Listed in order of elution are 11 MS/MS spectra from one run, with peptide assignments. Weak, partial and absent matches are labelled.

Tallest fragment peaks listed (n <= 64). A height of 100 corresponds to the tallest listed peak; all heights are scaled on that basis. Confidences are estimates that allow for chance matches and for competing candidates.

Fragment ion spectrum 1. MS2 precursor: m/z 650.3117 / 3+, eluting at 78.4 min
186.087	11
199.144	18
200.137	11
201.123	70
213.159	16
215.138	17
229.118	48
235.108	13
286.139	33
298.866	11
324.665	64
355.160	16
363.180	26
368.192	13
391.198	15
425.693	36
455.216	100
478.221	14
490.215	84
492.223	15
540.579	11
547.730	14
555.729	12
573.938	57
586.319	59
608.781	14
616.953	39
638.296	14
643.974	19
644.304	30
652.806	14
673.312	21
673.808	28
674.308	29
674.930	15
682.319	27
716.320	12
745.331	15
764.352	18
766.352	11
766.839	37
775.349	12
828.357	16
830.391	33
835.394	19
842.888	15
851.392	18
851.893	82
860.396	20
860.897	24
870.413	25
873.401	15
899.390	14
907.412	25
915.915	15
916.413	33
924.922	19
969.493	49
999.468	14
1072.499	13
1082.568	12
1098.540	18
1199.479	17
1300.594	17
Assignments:
201.123 a2
229.118 b2
286.139 b3
324.665 y5 2+
363.180 y3
425.693 y7 2+
490.215 y8 2+
492.223 y4
547.730 y9 2+
573.938 y15 3+
616.953 y16 3+
643.974 precursor-H2O 3+
644.304 precursor-NH3 3+
673.312 y11-H2O 2+
673.808 y11-NH3 2+
674.308 y11-NH3 2+ 13C
682.319 y11 2+
745.331 y6-H2O
766.352 y13-H2O 2+
766.839 y13-NH3 2+
775.349 y13 2+
851.392 y15-H2O 2+
851.893 y15-NH3 2+
860.396 y15 2+
860.897 y15 2+ 13C
915.915 y16-H2O 2+
916.413 y16-NH3 2+
924.922 y16 2+
969.493 b9
1098.540 b10
1300.594 b12
Putative peptide: VEGIADIRDESDREGMR at M+1 (confidence 99%)
Mods: none; Bond coverage: 11 of 16; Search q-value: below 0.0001; Protein match: DNA gyrase subunit A (gyrA, Q8KG27)

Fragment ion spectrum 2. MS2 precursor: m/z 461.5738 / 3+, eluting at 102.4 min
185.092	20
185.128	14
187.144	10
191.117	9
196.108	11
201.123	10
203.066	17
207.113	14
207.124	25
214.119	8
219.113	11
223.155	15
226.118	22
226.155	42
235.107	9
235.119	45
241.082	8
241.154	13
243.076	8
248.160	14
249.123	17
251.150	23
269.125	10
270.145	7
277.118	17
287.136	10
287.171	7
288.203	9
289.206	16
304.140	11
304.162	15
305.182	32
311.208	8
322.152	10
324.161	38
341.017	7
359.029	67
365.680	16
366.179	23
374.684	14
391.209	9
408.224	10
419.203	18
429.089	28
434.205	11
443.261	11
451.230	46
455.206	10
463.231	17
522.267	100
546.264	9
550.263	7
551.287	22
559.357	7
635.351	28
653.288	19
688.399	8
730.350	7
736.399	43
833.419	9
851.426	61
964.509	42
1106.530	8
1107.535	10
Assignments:
185.092 b2
185.128 int(LA)
191.117 int(AF-CO)
207.124 int(PH-CO)
219.113 int(AF)
223.155 int(HL-CO)
226.118 y3 2+
235.119 int(PH)
249.123 int(FE-CO)
251.150 int(HL)
277.118 int(FE)
287.136 y2-NH3
304.140 int(SPH-H2O)
304.162 y2
322.152 int(SPH)
324.161 b6 2+
365.680 b7-H2O 2+
366.179 int(HLD)
374.684 b7 2+
391.209 a4
419.203 b4
434.205 y3-NH3
451.230 y3
463.231 int(PHLD)
522.267 y4
551.287 y9 2+
635.351 y5
730.350 b7-H2O
736.399 y6
833.419 y7-H2O
851.426 y7
964.509 y8
Putative peptide: PSPHLDTLAFER (confidence 99%)
Mods: none; Mass error: +0.4 ppm; Bond coverage: 9 of 11; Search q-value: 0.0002; Protein match: ADP-L-glycero-D-manno-heptose-6-epimerase (rfaD, Q8KCZ9)

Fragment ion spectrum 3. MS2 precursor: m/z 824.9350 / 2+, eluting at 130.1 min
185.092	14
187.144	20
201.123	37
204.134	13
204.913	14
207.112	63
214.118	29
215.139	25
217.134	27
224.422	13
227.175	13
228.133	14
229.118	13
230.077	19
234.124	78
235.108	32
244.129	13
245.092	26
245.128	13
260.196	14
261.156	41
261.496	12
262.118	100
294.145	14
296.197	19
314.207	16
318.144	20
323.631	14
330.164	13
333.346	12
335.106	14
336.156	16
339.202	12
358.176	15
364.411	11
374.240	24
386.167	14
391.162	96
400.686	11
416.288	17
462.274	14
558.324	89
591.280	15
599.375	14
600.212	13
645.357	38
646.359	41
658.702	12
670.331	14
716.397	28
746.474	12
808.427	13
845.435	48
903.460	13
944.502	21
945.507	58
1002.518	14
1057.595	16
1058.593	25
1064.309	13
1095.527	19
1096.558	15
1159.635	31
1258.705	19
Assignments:
185.092 int(SP)
187.144 int(TL-CO)
201.123 int(VT)
204.134 y2
215.139 int(TL)
228.133 int(LGG)
229.118 int(EV)
234.124 a2
244.129 y3-NH3
245.092 b2-NH3
261.156 y3
262.118 b2
296.197 int(VTL-H2O)
314.207 int(VTL)
330.164 int(EVT)
374.240 y4
391.162 b3
558.324 y6
591.280 b5
645.357 y7
646.359 y7 13C
716.397 y8
845.435 y9
944.502 y10
945.507 y10 13C
1057.595 y11
1058.593 y11 13C
Putative peptide: NFEVTLVEASPSLGGK at M+1 (confidence 99%)
Mods: none; Bond coverage: 11 of 15; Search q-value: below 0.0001; Protein match: Carotenoid phi-ring synthase (crtU, Q8KFK3)

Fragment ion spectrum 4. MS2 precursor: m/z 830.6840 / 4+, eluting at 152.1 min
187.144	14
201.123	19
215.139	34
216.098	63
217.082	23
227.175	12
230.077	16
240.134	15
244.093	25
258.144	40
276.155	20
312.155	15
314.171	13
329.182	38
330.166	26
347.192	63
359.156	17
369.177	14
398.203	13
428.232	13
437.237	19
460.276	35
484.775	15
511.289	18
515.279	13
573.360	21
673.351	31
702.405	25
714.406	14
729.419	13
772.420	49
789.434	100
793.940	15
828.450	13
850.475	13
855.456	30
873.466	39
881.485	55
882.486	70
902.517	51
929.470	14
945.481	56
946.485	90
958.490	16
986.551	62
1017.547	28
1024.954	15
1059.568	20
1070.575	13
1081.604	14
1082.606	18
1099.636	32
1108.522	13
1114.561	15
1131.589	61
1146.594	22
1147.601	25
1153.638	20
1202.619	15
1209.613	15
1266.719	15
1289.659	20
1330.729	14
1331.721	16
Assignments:
187.144 int(LT-CO)
201.123 int(VT)
215.139 int(LT)
216.098 int(NE-CO)
217.082 int(ES)
227.175 int(II)
230.077 int(ND)
240.134 b2-H2O
244.093 int(NE)
258.144 b2
276.155 y2
314.171 int(LAE)
329.182 y3-H2O
330.166 y3-NH3
347.192 y3
428.232 b8-H2O 2+
437.237 b8 2+
460.276 y4
484.775 b9-H2O 2+
573.360 y5
673.351 b6
702.405 y6
729.419 b13 2+
772.420 b7
789.434 y7
793.940 b14 2+
850.475 b15 2+
855.456 b8-H2O
873.466 b8
902.517 y8
986.551 b9
1017.547 y9
1082.606 b10-NH3
1099.636 b10
1114.561 y10-NH3
1131.589 y10
1202.619 y11
1289.659 y12
Putative peptide: KELTSNVTIITKEEINESSANDLSELLAEK at M+1 (confidence 90%) or KELTSNVTIITKEEIN(deam)ESSANDLSELLAEK (confidence 10%)
Deamidation and a 13C precursor both add about 1 Da.
Mods: none; Bond coverage: 20 of 29; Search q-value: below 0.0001; Protein match: TonB-dependent receptor-related protein (CT0935, Q8KDV9)

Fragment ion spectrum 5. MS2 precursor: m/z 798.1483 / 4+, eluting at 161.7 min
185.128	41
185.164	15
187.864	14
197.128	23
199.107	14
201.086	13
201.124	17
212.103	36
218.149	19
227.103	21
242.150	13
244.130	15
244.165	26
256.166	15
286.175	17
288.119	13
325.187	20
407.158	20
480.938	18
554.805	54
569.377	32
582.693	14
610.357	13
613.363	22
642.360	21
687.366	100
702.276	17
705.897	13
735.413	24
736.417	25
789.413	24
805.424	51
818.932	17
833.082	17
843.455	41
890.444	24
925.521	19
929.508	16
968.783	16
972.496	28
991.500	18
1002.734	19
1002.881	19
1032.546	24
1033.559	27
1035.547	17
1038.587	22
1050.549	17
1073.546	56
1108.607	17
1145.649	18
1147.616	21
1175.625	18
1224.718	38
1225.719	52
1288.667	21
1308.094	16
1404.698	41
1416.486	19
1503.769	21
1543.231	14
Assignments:
201.124 y2-NH3
218.149 y2
288.119 int(TEG)
325.187 int(PNI)
687.366 y6
702.276 b7-H2O
843.455 y8
929.508 y17 2+
972.496 y9
1073.546 y10
1404.698 y13
1503.769 y14
Putative peptide: ATEAAM(ox)EALESPNIQLVSMITEGVPEKDAK at M+1 (confidence 80%) or ATEAAM(ox)EALESPN(deam)IQLVSMITEGVPEKDAK (confidence 5%)
Deamidation and a 13C precursor both add about 1 Da.
Protein match: Citrate lyase, subunit2 (CT1088, Q8KDG2)

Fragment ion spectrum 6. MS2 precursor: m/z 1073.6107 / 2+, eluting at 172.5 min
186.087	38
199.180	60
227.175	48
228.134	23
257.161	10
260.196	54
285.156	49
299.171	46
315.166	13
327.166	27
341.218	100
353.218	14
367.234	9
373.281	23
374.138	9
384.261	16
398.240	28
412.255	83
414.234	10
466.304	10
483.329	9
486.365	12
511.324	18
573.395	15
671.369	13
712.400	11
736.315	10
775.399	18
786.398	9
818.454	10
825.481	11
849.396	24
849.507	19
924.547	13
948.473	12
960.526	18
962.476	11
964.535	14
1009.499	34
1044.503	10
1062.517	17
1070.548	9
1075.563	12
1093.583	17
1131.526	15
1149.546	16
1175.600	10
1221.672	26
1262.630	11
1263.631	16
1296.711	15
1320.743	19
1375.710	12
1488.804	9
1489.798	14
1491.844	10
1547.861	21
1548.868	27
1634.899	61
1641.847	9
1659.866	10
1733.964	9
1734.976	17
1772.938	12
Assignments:
186.087 int(NA)
199.180 a2
227.175 b2
228.134 int(IN)
260.196 y2
285.156 int(NAV)
299.171 int(INA)
315.166 int(AVSG)
341.218 b3
373.281 y3
384.261 a4
398.240 int(INAV)
412.255 b4
483.329 a5
486.365 y4
511.324 b5
573.395 y5
712.400 b8
825.481 b9
849.507 y7
924.547 b10
964.535 y8
1075.563 y9-H2O
1093.583 y9
1221.672 y10
1296.711 b13
1320.743 y11
1547.861 y14
1548.868 y14 13C
1634.899 y15
1641.847 b16-H2O
1659.866 b16
1733.964 y16
1734.976 y16 13C
1772.938 b17
Putative peptide: LINAVSGGLVKEDFESLILK at M+1 (confidence 99%)
Mods: none; Bond coverage: 15 of 19; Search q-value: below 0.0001; Protein match: Thiol:disulfide interchange protein, thioredoxin family (CT1023, Q8KDM3)

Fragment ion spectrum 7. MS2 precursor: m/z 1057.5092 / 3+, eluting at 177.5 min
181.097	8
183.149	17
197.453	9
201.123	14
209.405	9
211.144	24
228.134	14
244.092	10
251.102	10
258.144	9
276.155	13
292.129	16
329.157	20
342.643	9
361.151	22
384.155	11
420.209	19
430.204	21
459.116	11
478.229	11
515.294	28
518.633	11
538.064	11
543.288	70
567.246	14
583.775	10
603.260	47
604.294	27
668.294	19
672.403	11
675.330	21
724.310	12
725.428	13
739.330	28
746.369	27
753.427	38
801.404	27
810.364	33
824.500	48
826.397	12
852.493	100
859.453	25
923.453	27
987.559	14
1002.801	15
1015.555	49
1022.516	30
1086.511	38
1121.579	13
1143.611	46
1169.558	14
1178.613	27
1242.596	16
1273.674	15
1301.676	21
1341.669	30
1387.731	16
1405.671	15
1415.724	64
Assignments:
183.149 int(IP-CO)
211.144 int(IP)
258.144 y2-H2O
276.155 y2
292.129 int(YQ)
329.157 b3
384.155 int(YYG)
420.209 y4
430.204 b4
478.229 int(VYQS)
515.294 a5
543.288 b5
567.246 y5
604.294 y6-CH4SO
668.294 y6
675.330 y7-CH4SO
725.428 a7
739.330 y7
746.369 y8-CH4SO
753.427 b7
801.404 b14 2+
810.364 y8
824.500 a8
852.493 b8
859.453 y9-CH4SO
923.453 y9
987.559 a9
1015.555 b9
1022.516 y10-CH4SO
1086.511 y10
1121.579 y11-CH4SO
1143.611 b10
1242.596 y12
1301.676 b12
1341.669 y13-CH4SO
1387.731 a13
1405.671 y13
1415.724 b13
Putative peptide: RGDTIPLVYQSANWYYGVYLAATM(ox)GSEK at M+1 (confidence 85%)
Mods: oxidation on M24; Bond coverage: 20 of 27; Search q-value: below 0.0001; Protein match: Phosphoenolpyruvate carboxykinase [GTP] (pckG, Q8KAD1)

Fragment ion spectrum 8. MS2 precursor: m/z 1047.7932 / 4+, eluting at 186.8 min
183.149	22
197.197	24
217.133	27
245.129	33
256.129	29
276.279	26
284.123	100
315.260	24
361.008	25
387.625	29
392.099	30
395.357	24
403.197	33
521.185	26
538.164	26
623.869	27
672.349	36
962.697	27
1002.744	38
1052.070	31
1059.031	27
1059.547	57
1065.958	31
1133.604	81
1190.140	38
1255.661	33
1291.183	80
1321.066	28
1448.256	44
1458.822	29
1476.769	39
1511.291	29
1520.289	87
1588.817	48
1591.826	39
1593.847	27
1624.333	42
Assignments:
217.133 a2
245.129 b2
284.123 int(PGE)
403.197 int(TVAM)
1052.070 y19 2+
1059.547 y30 3+
1133.604 y20 2+
1190.140 y21 2+
1255.661 y22 2+
1291.183 y23 2+
1448.256 y27 2+
1476.769 y28 2+
1511.291 y29-H2O 2+
1520.289 y29 2+
1588.817 y30 2+
1591.826 y15
1624.333 y31 2+
Putative peptide: FPGEPVTIVAHSGGGTVAMIYLLERPFQGDVYAVNGLVGR at M+1 (confidence 90%)
Mods: none; Bond coverage: 12 of 39; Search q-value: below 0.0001; Protein match: AB hydrolase-1 domain-containing protein (CT1178.1, Q4W546)

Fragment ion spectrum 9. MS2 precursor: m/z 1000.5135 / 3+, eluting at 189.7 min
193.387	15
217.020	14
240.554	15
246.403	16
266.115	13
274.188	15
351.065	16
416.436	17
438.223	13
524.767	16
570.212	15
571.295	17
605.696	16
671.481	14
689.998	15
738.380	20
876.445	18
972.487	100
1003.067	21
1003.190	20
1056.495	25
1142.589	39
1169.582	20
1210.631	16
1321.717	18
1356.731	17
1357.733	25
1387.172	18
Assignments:
274.188 y2
438.223 y7 2+
738.380 y6
972.487 y8
1056.495 b9
1142.589 y10
1169.582 b10
1356.731 y12
1357.733 y12 13C
Putative peptide: EAAERLEQEIMTGLATLGIPHSTFEVR at M+1 (confidence 90%)
Mods: none; Bond coverage: 8 of 26; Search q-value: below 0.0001; Protein match: DNA repair protein RecN (recN, Q8KC12)

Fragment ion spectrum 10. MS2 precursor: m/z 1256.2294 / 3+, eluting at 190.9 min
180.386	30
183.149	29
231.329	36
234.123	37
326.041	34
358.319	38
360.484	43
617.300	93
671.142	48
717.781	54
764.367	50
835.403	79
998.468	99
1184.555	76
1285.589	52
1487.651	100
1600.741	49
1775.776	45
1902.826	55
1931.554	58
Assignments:
234.123 a2
617.300 y5
764.367 y6
835.403 y7
998.468 y8
1184.555 y9
1285.589 y10
1487.651 y12
1600.741 y13
Putative peptide: NFMGYTENTTQM(ox)MLALGASSISDTWYAFAQNER at M+2 (confidence 45%) or NFM(ox)GYTENTTQMMLALGASSISDTWYAFAQNER at M+2 (confidence 30%) or NFMGYTENTTQMM(ox)LALGASSISDTWYAFAQNER at M+2 (confidence 10%)
The peaks do not settle the modification site.
Protein match: Coproporphyrinogen-III oxidase (hemN, Q8KFF5)

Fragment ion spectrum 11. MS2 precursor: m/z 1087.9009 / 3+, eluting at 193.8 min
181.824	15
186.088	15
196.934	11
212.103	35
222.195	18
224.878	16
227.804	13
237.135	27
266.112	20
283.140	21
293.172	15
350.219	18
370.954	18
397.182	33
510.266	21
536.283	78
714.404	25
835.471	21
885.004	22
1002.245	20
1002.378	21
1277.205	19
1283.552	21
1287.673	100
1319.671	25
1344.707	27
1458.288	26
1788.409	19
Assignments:
212.103 b2
266.112 b3-NH3
283.140 b3
397.182 b4
510.266 b5
536.283 y4
1287.673 y24-CH4SO 2+
1319.671 y24 2+
Putative peptide: NPANLLPVIMEVASGVRPM(ox)LSVFGTDYPTR at M+1 (confidence 35%) or NPANLLPVIM(ox)EVASGVRPMLSVFGTDYPTR at M+1 (confidence 25%)
The peaks do not settle the modification site.

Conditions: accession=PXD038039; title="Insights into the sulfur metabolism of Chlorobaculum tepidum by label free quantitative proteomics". The sample comes from Chlorobaculum tepidum TLS. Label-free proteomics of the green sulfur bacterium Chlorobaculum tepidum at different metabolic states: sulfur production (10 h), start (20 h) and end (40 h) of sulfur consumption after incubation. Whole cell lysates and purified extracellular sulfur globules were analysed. The sample: material: whole cell lysate; time: 20 hours post incubation. For digestion, trypsin was used. Precursors were fragmented using HCD.